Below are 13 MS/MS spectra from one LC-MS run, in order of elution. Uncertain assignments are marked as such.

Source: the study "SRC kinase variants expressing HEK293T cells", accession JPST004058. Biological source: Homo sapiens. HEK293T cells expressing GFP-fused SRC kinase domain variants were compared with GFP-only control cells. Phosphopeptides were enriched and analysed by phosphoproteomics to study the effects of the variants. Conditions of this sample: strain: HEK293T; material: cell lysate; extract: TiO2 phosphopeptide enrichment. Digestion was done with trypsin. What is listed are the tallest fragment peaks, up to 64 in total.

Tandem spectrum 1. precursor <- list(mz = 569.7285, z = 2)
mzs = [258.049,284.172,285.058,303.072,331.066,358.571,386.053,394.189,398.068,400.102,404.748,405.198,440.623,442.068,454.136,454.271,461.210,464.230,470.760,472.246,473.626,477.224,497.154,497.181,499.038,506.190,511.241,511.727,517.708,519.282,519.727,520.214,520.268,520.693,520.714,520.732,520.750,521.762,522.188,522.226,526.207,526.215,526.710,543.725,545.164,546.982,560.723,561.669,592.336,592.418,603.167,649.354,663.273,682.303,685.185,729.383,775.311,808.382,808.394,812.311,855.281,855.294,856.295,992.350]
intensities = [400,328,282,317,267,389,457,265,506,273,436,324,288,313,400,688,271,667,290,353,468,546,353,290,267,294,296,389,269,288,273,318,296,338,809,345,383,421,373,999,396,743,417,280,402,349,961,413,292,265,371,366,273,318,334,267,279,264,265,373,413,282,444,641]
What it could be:
* SY[+79.9663]C[+57.0215]GHGIHK, 99%
Mods: phosphorylation on Y2 and carbamidomethylation on C3
Molecular formula: C45H68N15O16PS
Protein: Methionine aminopeptidase 1 (METAP1, P53582)
Neutral mass: 1137.442 Da
Peak identities: y2 = 284.172, a2 = 303.072, b2 = 331.066, y4 = 454.271, y8-NH3^2 = 517.708, parent-H3PO4^2 = 520.732, y8^2 = 526.215, parent-H2O^2 = 560.723, b5 = 685.185, y7 = 808.394, b7 = 855.281, b8 = 992.350

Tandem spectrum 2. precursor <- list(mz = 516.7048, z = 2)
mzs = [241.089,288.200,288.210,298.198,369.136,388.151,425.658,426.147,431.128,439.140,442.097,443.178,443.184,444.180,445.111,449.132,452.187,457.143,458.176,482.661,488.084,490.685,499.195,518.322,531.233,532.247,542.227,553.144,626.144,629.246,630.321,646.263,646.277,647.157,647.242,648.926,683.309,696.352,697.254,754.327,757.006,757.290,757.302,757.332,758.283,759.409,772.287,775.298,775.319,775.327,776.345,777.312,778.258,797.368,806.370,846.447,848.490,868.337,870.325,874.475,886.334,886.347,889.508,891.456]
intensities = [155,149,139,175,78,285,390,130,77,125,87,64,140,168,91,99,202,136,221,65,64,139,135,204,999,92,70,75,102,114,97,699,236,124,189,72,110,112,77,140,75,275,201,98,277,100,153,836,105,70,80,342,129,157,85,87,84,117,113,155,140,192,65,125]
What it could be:
* EQEDY[+79.9663]IR, 99%
Mods: phosphorylation on Y5
Molecular formula: C40H62N11O19P
Neutral mass: 1031.395 Da
Peak identities: y2 = 288.200, b3-H2O = 369.136, y5^2 = 388.151, y6-H2O^2 = 443.178, y6^2 = 452.187, y3 = 531.233, y4 = 646.263, y5-H2O = 757.290, y5-NH3 = 758.283, y5 = 775.298, y6-NH3 = 886.334

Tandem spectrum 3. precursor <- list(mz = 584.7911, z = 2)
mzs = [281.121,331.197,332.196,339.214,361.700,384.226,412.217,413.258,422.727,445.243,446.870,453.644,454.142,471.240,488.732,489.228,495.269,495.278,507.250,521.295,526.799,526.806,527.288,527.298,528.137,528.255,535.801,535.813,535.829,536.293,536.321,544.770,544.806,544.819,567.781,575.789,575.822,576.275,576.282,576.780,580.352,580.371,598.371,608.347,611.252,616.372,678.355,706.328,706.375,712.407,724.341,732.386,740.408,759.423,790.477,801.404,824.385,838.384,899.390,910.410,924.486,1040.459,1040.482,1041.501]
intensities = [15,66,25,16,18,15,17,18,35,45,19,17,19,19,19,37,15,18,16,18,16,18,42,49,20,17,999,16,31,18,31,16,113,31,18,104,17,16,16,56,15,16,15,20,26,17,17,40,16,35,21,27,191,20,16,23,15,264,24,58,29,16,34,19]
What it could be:
* RLS[+79.9663]SSLNPSK, 90%
* RLSS[+79.9663]SLNPSK, 5%
The peaks do not settle the modification site.
Mods: phosphorylation on S3
Molecular formula: C45H82N15O19P
Protein: Serine/threonine-protein kinase ATR (ATR, Q13535)
Neutral mass: 1167.568 Da
Peak identities (first sequence): y3 = 331.197, b3-H3PO4 = 339.214, SLNP internal = 412.217, y4 = 445.243, parent-H3PO4^2 = 535.801, parent-H2O^2 = 575.789, parent-NH3^2 = 576.275, b5 = 611.252, b6-H2O = 706.328, b6 = 724.341, y7 = 732.386, b7-H3PO4 = 740.408, y8-H3PO4 = 801.404, b7 = 838.384, y8 = 899.390, b9-H3PO4 = 924.486

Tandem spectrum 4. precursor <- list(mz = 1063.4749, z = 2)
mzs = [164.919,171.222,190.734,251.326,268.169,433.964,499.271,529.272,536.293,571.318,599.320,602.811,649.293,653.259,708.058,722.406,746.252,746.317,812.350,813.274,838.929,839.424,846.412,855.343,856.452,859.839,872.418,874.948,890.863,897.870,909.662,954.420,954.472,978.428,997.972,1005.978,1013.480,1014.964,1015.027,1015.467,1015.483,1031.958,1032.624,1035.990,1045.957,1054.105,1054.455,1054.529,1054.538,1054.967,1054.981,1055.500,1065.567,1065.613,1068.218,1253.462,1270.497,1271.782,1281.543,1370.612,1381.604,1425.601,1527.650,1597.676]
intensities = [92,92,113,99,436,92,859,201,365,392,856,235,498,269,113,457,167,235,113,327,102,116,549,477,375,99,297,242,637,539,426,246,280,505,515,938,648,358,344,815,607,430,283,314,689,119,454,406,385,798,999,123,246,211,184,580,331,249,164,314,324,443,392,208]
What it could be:
* GIQQATTGVSQETS[+79.9663]ENPGNK, 40%
* GIQQATTGVSQET[+79.9663]SENPGNK, 15%
The peaks do not settle the modification site.
Neutral mass: 2124.935 Da
Peak identities (first sequence): y5 = 529.272, a6 = 571.318, b6 = 599.320, b9-NH3 = 839.424, b9 = 856.452, y18^2 = 978.428, parent-H2O^2 = 1054.455, b11-NH3 = 1054.529, parent-NH3^2 = 1054.967, y11-NH3 = 1253.462, y11 = 1270.497, y14 = 1527.650, b15 = 1597.676

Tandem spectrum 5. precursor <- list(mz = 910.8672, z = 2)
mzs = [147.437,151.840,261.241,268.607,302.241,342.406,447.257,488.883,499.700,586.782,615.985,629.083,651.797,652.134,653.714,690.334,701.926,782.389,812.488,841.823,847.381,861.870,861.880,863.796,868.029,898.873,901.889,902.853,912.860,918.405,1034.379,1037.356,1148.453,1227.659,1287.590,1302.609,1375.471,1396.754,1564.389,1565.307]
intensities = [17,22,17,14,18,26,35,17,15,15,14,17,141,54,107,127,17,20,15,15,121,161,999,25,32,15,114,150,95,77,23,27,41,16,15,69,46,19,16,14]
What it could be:
* RYEDDGIS[+79.9663]DDEIEGK, 90%
Mods: phosphorylation on S8
Molecular formula: C71H110N19O35P
Protein: Lysine-specific demethylase 2A (KDM2A, Q9Y2K7)
Neutral mass: 1819.720 Da
Peak identities: y6 = 690.334, parent-H3PO4^2 = 861.880, b8-H3PO4 = 918.405, b10-H3PO4 = 1148.453, b11 = 1375.471

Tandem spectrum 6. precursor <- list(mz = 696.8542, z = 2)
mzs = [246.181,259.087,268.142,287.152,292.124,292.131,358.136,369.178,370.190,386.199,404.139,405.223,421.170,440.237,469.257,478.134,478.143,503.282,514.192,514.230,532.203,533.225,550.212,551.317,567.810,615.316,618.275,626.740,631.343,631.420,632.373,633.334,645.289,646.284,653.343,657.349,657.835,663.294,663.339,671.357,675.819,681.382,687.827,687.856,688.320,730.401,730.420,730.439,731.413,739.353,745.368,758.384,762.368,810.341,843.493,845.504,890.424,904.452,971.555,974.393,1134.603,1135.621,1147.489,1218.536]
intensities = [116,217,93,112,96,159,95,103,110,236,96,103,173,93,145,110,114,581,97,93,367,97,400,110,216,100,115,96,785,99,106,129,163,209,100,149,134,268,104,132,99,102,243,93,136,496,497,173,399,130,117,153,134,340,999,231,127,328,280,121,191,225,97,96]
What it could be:
* EEYQLVQVEQK, 99%
Mods: none
Molecular formula: C61H97N15O22
Protein: Nucleolar RNA helicase 2 (DDX21, Q9NR30)
Neutral mass: 1391.694 Da
Peak identities: YQ internal = 292.131, y3-H2O = 386.199, b3-H2O = 404.139, EYQ internal = 421.170, y4 = 503.282, b4-H2O = 532.203, b4 = 550.212, y9^2 = 567.810, y5 = 631.343, b5-H2O = 645.289, b5-NH3 = 646.284, b5 = 663.294, parent-H2O^2 = 687.856, y6 = 730.401, b6 = 762.368, y7 = 843.493, b7 = 890.424, y8 = 971.555, y9 = 1134.603

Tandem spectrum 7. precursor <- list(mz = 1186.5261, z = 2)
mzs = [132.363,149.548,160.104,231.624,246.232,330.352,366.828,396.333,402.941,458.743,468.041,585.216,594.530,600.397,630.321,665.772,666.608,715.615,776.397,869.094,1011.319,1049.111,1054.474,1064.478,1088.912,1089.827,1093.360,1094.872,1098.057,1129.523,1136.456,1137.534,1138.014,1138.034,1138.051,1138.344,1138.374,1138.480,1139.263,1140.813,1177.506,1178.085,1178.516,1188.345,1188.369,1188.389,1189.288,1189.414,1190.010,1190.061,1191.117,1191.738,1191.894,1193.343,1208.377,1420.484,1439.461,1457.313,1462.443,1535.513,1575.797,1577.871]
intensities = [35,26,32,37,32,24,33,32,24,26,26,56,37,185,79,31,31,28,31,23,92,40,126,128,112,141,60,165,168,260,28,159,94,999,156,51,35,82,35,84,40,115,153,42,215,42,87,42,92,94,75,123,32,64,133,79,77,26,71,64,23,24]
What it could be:
* KRESES[+79.9663]ES[+79.9663]DETPPAAPQLIK, 60%
* KRESESES[+79.9663]DET[+79.9663]PPAAPQLIK, 10%
* KRESES[+79.9663]ESDET[+79.9663]PPAAPQLIK, 5%
* KRES[+79.9663]ES[+79.9663]ESDETPPAAPQLIK, 5%
The peaks do not settle the modification site.
Protein: H/ACA ribonucleoprotein complex subunit DKC1 (DKC1, O60832)
Neutral mass: 2371.038 Da
Peak identities (first sequence): b5 = 630.321, b19-H3PO4^2 = 1064.478, b8 = 1093.360, parent-H3PO4^2 = 1137.534, parent-H2O^2 = 1177.506, b9 = 1208.377, b11-H2O = 1420.484, b12 = 1535.513

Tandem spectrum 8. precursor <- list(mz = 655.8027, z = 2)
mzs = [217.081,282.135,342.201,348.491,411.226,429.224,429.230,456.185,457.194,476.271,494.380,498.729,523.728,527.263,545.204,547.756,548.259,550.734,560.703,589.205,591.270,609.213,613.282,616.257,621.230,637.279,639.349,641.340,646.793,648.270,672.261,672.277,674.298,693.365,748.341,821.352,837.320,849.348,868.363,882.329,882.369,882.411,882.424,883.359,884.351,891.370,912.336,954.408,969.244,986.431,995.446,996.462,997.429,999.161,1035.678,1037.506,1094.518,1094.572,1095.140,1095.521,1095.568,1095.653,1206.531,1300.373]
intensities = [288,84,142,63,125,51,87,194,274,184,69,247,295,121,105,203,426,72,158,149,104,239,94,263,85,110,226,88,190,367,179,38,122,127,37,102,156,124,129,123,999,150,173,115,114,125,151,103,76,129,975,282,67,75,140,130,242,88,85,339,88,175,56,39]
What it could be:
* SEVLY[+79.9663]YTVEK, 95%
* SEVLYY[+79.9663]TVEK, 5%
The peaks do not settle the modification site.
Mods: phosphorylation on Y5
Molecular formula: C57H88N11O22P
Protein: Inositol hexakisphosphate kinase 2 (IP6K2, Q9UHH9)
Neutral mass: 1309.591 Da
Peak identities (first sequence): b2 = 217.081, EVL internal = 342.201, b4-H2O = 411.226, b4 = 429.230, VLY[+79.9663] internal = 456.185, y4 = 476.271, y8^2 = 547.756, LY[+79.9663]YT internal = 621.230, parent-H2O^2 = 646.793, b5 = 672.261, y6 = 882.369, y7 = 995.446, y8 = 1094.518, y9-NH3 = 1206.531

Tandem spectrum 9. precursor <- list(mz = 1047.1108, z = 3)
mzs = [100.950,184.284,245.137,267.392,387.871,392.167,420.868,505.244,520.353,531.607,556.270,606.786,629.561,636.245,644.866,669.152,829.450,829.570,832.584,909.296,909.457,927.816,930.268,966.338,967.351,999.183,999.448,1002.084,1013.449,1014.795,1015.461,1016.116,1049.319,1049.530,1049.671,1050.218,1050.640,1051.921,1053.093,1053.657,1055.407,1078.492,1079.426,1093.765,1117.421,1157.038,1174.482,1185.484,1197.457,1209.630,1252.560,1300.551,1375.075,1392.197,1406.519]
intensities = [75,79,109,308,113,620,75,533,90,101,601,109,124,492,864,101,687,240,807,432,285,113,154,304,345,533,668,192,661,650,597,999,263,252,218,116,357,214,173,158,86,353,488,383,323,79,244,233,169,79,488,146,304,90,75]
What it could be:
* KDS[+79.9663]EEEVSLLGSQDIEEGNHQVEDGC[+57.0215]R, 45%
* KDSEEEVS[+79.9663]LLGSQDIEEGNHQVEDGC[+57.0215]R, 10%
The peaks do not settle the modification site.
Neutral mass: 3138.311 Da
Peak identities (first sequence): y3 = 392.167, y5 = 636.245, b8-H2O = 966.338, b8-NH3 = 967.351, b9-H3PO4 = 999.448, b18^2 = 1013.449, y19^2 = 1078.492, b9-H2O = 1079.426, b22^2 = 1252.560, y11 = 1300.551

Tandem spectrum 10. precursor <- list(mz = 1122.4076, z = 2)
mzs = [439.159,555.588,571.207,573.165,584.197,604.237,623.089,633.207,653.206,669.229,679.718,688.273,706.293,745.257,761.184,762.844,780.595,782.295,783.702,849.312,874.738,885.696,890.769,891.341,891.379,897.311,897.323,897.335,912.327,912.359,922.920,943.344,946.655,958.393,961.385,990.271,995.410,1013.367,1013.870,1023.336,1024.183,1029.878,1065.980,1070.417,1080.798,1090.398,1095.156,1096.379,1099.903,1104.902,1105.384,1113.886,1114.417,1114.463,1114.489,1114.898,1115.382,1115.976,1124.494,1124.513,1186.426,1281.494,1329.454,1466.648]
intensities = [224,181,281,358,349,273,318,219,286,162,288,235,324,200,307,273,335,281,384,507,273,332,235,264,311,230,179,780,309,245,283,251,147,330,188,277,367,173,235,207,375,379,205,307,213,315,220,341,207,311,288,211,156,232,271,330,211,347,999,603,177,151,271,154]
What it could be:
* SMGYDDLDYGM[+15.9949]MSDY[+79.9663]GTAR, 55%
* SMGYDDLDYGM[+15.9949]MS[+79.9663]DYGTAR, 15%
* SMGYDDLDYGM[+15.9949]MSDYGT[+79.9663]AR, 10%
* SMGYDDLDYGMM[+15.9949]S[+79.9663]DYGTAR, 5%
The peaks do not settle the modification site.
Protein: Catenin delta-1 (CTNND1, O60716)
Neutral mass: 2242.801 Da
Peak identities (first sequence): b4 = 439.159, y10-NH3^2 = 584.197, b6 = 669.229, y6-NH3 = 745.257, b7 = 782.295, y7 = 849.312, b8 = 897.335, y17^2 = 1013.367, y17^2 iso1 = 1013.870, parent-CH4SO^2 = 1090.398, parent-NH3^2 = 1113.886, y11-H2O = 1329.454

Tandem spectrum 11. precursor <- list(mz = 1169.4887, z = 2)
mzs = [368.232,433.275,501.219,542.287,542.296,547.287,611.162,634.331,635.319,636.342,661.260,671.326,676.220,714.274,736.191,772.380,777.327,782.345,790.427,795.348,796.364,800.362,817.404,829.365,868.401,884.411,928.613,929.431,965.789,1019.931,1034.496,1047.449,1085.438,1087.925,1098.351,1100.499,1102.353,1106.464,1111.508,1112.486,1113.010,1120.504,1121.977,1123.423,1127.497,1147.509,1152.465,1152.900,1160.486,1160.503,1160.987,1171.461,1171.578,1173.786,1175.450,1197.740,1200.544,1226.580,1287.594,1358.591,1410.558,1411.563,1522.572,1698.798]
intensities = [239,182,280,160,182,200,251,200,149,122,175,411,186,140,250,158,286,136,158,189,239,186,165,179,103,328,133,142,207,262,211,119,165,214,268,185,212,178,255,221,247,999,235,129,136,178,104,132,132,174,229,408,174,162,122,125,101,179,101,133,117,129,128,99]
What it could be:
* VAELEEEQSQGSS[+79.9663]SYSDWVK, 60%
* VAELEEEQSQGS[+79.9663]SSYSDWVK, 20%
* VAELEEEQSQGSSS[+79.9663]YSDWVK, 10%
The peaks do not settle the modification site.
Protein: Microtubule-associated protein 1A (MAP1A, P78559)
Neutral mass: 2336.963 Da
Peak identities (first sequence): ELEE internal = 501.219, b5 = 542.287, y4 = 547.287, y5 = 634.331, b6 = 671.326, a7 = 772.380, b7-H2O = 782.345, b7 = 800.362, y7 = 884.411, y17^2 = 1019.931, parent-H3PO4^2 = 1120.504, parent-H2O^2 = 1160.486, parent-NH3^2 = 1160.987, b11 = 1200.544, b12 = 1287.594, y12 = 1410.558, y12 iso1 = 1411.563

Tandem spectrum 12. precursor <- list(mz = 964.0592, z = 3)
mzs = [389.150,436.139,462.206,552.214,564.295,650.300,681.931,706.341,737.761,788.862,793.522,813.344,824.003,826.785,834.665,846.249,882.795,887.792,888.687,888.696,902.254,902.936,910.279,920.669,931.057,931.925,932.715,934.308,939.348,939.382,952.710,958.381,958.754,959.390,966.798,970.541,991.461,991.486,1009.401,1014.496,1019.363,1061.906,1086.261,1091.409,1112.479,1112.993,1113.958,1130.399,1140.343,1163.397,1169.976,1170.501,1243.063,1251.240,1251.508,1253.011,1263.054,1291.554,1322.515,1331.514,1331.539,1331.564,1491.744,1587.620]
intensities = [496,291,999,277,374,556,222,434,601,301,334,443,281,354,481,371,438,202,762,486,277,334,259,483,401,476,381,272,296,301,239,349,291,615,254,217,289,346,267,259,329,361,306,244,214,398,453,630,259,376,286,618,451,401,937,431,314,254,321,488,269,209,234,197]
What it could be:
* VEC[+57.0215]YDY[+79.9663]DNDGSHDLIGTFQTTMTK, 90%
Mods: carbamidomethylation on C3 and phosphorylation on Y6
Molecular formula: C119H177N30O48PS2
Protein: Copine-3 (CPNE3, O75131)
Neutral mass: 2889.156 Da
Peak identities: b3 = 389.150, b4 = 552.214, y10^2 = 564.295, b6 = 910.279, parent-NH3^3 = 958.381, y9 = 1014.496, b18^2 = 1091.409, y19^2 = 1112.479, y20^2 = 1169.976, y21^2 = 1251.508, y22-H2O^2 = 1322.515, y22^2 = 1331.539

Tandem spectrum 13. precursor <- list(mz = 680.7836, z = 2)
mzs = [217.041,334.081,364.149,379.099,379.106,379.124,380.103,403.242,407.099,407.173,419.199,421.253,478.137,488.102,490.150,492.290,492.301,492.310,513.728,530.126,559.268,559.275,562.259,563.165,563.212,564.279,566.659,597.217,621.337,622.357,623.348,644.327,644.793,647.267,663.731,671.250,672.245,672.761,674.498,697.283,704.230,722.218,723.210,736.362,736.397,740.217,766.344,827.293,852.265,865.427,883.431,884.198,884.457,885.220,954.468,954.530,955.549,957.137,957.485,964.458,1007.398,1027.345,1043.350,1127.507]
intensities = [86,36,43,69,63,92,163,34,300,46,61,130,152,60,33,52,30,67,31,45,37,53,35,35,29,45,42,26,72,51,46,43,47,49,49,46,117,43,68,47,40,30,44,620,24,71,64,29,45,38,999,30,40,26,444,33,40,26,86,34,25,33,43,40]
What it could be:
* Y[+79.9663]YAFDEAFVR, 55%
* YY[+79.9663]AFDEAFVR, 45%
The peaks do not settle the modification site.
Protein: Acidic fibroblast growth factor intracellular-binding protein (FIBP, O43427)
Neutral mass: 1359.553 Da
Peak identities (first sequence): a2 = 379.106, y3-H2O = 403.242, b2 = 407.099, y3 = 421.253, b3 = 478.137, y4 = 492.290, y9^2 = 559.268, y5 = 621.337, b5-H2O = 722.218, y6 = 736.362, y7-H2O = 865.427, y7 = 883.431, y8 = 954.468